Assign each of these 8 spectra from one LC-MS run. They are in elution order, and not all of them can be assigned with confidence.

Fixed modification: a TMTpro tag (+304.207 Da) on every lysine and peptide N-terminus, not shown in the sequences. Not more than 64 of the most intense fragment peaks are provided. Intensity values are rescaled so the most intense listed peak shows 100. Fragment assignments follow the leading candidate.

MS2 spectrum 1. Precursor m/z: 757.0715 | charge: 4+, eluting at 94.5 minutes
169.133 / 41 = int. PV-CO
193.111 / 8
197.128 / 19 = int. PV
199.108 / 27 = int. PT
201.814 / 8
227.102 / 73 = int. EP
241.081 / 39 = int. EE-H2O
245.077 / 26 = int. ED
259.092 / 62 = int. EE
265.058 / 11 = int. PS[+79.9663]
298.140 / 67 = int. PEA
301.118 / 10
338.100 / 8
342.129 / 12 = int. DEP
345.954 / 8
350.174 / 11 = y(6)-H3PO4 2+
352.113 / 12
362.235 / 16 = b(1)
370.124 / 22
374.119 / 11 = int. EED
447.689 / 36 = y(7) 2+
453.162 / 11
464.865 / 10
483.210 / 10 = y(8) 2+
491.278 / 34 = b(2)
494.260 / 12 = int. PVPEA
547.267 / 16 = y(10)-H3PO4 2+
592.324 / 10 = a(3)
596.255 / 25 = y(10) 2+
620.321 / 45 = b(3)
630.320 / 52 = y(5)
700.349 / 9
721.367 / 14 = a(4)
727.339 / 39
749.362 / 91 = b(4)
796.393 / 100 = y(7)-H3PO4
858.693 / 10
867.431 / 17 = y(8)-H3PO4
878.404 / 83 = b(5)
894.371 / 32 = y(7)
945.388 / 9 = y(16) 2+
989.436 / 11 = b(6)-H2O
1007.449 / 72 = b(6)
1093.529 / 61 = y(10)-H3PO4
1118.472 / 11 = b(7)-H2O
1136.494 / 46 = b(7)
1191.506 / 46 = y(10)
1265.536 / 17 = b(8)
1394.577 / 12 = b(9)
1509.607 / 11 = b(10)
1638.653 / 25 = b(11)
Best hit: GEEEEEEEEDEPVPEAPS[+79.9663]PTQER
Confidence: 99%
Close rivals: none close
Elemental formula: C115[13C]7H187N28[15N]2O57P | Calculated monoisotopic mass: 3024.2570 Da | Intensity explained: 90% | Protein's organism: Homo sapiens

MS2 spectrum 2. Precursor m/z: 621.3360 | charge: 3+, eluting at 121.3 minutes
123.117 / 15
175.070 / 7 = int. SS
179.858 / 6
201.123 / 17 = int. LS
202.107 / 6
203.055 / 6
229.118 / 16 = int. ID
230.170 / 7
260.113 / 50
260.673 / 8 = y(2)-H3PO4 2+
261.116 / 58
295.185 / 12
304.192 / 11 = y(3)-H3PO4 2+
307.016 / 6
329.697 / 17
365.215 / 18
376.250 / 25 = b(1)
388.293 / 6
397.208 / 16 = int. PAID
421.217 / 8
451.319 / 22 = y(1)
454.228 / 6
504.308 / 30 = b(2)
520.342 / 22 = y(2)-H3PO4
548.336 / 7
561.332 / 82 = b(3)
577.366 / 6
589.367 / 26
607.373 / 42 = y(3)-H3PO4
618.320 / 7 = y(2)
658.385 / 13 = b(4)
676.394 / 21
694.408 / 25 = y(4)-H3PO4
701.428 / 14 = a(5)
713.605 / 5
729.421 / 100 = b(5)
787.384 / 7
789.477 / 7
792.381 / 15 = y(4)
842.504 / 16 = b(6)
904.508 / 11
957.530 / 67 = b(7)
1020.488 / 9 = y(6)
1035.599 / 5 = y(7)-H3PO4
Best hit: AQGPAIDLSSS[+79.9663]K
Confidence: 99%
Close rivals: none close
Elemental formula: C65[13C]14H135N16[15N]4O28P | Calculated monoisotopic mass: 1860.9843 Da | Intensity explained: 65% | Protein's organism: Homo sapiens

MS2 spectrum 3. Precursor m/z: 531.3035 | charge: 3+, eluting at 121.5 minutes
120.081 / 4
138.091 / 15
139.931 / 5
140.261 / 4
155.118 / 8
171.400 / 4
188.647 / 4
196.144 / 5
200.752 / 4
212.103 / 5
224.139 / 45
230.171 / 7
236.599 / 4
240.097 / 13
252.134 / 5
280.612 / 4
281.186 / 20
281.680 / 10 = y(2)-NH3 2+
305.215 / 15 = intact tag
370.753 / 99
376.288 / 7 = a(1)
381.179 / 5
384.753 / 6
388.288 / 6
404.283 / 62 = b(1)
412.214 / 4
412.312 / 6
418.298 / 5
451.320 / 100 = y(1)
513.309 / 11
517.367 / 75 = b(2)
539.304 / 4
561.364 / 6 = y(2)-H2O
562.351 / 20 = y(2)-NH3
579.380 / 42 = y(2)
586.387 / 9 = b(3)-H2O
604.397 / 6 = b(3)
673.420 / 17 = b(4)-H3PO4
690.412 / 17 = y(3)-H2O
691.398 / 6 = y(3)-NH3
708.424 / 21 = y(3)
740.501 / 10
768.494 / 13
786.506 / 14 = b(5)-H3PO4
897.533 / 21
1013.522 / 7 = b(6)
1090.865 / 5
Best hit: VISS[+79.9663]IEQK
Confidence: 45%
Close rivals: VLSS[+79.9663]IEQK (prob. 45%)
These differ only by I and L, which have the same mass.

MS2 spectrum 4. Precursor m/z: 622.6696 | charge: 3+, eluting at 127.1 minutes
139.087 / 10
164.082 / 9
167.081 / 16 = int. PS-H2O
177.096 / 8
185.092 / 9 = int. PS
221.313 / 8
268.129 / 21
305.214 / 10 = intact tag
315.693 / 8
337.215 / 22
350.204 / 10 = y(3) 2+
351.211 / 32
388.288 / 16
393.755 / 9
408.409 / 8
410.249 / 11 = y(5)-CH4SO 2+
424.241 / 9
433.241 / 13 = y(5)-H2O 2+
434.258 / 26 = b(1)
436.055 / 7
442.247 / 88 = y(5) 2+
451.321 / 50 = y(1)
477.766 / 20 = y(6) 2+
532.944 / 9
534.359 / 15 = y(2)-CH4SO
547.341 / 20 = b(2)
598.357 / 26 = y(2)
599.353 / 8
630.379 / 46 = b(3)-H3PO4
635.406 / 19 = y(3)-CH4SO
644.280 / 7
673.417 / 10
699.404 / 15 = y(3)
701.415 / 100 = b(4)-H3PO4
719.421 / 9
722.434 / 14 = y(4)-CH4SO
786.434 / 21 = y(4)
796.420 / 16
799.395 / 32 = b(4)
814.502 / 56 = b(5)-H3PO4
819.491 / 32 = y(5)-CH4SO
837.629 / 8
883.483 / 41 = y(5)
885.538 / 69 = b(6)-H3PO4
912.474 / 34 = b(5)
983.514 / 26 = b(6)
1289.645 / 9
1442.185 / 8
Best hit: EIT[+79.9663]ALAPSTM[+15.9949]K
Confidence: 99%
Close rivals: none close
Elemental formula: C66[13C]14H139N14[15N]4O27PS | Calculated monoisotopic mass: 1864.9866 Da | Intensity explained: 77%

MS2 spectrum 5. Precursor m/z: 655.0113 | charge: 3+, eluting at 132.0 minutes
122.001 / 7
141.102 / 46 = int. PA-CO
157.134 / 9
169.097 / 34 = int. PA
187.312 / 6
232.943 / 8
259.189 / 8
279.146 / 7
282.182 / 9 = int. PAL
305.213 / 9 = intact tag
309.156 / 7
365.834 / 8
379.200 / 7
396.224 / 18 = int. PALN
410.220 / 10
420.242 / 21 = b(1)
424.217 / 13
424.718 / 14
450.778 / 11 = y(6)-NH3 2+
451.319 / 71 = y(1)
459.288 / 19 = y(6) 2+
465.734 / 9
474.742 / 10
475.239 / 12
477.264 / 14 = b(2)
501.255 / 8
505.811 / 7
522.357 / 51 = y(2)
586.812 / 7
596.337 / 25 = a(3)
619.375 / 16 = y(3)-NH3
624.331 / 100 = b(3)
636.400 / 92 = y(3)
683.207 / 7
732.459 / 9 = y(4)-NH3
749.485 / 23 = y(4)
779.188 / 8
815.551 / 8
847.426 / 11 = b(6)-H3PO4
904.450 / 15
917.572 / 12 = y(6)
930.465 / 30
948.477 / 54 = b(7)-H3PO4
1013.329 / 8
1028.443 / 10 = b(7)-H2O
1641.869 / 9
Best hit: DGFPS[+79.9663]GTPALNAK
Confidence: 98%
Close rivals: none close
Elemental formula: C72[13C]14H138N17[15N]4O28P | Calculated monoisotopic mass: 1962.0109 Da | Intensity explained: 73% | Protein's organism: Homo sapiens

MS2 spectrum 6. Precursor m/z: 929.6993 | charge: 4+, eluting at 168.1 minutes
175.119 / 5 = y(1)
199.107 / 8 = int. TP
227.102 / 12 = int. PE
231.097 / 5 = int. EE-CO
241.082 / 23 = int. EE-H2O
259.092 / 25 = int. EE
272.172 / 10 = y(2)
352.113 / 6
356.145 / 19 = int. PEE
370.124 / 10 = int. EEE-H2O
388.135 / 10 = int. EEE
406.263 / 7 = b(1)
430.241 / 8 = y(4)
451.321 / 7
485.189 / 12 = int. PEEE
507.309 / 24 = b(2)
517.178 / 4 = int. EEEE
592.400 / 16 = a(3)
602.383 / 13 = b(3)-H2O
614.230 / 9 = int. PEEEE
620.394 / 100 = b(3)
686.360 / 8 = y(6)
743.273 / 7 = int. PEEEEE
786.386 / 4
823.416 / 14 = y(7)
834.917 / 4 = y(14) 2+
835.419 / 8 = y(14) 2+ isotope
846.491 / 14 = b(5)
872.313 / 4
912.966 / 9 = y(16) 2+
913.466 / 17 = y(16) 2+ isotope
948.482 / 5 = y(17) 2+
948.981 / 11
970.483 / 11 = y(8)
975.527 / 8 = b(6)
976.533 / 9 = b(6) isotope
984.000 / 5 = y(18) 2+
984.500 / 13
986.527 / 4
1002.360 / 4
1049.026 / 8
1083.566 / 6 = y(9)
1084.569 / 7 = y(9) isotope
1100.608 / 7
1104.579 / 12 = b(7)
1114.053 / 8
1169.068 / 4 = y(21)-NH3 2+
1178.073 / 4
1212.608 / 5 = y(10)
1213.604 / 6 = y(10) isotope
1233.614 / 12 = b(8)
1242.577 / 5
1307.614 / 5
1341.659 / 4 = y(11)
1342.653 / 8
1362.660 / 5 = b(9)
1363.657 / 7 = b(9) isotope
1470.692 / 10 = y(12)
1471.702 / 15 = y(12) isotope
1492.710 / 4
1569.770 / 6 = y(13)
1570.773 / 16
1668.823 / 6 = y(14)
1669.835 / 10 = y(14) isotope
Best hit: TTIPEEEEEEEEAAGVVVEEELFHQQGTPR
Confidence: 99%
Close rivals: none close
Elemental formula: C153[13C]7H248N38[15N]2O61 | Calculated monoisotopic mass: 3714.7709 Da | Intensity explained: 82% | Protein's organism: Homo sapiens

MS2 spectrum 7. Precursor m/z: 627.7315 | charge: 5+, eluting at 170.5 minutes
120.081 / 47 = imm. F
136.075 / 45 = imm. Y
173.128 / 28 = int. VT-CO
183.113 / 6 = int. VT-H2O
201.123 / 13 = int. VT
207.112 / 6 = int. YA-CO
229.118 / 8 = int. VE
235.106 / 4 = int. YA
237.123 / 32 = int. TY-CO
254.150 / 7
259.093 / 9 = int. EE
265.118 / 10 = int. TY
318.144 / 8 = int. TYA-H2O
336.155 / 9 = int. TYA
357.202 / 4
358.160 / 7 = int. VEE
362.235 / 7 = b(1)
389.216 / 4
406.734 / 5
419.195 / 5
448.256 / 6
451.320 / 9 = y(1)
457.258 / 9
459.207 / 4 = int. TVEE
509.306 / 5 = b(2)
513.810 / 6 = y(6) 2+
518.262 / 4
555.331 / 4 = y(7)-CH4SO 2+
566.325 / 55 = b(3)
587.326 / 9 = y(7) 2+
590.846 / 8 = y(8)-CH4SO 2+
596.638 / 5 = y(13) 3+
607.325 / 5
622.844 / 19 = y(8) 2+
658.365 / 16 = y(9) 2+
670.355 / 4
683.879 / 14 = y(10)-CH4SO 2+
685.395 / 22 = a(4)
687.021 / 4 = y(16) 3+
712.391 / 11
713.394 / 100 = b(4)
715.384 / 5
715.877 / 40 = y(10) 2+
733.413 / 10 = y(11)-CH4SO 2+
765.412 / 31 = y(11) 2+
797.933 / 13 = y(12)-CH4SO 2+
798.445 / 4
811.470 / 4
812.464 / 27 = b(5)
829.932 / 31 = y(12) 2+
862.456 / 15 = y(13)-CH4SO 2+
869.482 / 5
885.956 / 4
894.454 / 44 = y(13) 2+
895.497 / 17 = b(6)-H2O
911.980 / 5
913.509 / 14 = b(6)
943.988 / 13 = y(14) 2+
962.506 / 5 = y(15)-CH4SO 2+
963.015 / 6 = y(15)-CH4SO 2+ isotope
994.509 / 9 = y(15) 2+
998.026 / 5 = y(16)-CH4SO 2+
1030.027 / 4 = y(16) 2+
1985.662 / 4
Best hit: GFGFVTYATVEEVDAAM[+15.9949]NARPHK
Confidence: 99%
Close rivals: none close
Elemental formula: C128[13C]14H218N32[15N]4O41S | Calculated monoisotopic mass: 3133.6152 Da | Intensity explained: 90%

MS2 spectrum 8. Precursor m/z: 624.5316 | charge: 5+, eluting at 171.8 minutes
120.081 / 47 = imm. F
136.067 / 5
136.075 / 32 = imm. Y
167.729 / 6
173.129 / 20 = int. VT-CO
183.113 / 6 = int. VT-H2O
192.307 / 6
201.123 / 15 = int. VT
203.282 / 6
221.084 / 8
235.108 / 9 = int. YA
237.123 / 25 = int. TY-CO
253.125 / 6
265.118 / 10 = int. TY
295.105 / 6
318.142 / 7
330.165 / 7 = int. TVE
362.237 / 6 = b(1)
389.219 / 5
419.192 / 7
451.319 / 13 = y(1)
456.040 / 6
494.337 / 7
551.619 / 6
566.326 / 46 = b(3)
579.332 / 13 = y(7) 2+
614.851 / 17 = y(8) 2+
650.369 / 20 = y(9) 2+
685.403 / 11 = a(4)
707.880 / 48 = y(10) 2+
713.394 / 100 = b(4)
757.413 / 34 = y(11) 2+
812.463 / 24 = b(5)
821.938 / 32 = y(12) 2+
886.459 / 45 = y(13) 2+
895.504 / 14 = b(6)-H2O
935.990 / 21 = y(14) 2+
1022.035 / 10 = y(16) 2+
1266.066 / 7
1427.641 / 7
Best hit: GFGFVTYATVEEVDAAMNARPHK
Confidence: 99%
Close rivals: none close
Elemental formula: C128[13C]14H218N32[15N]4O40S | Calculated monoisotopic mass: 3117.6203 Da | Intensity explained: 87%

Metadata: Species of origin: Homo sapiens. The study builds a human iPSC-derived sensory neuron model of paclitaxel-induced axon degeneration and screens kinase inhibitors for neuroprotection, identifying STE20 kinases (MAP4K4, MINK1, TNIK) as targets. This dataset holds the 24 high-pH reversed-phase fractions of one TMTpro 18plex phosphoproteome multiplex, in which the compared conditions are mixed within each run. Sample details: run type: fraction series; extract: Fe-NTA phosphopeptide enrichment; fraction: 1. The enzyme used for digestion was trypsin. Mass spectrometer: Orbitrap Ascend. Fragmentation method: HCD.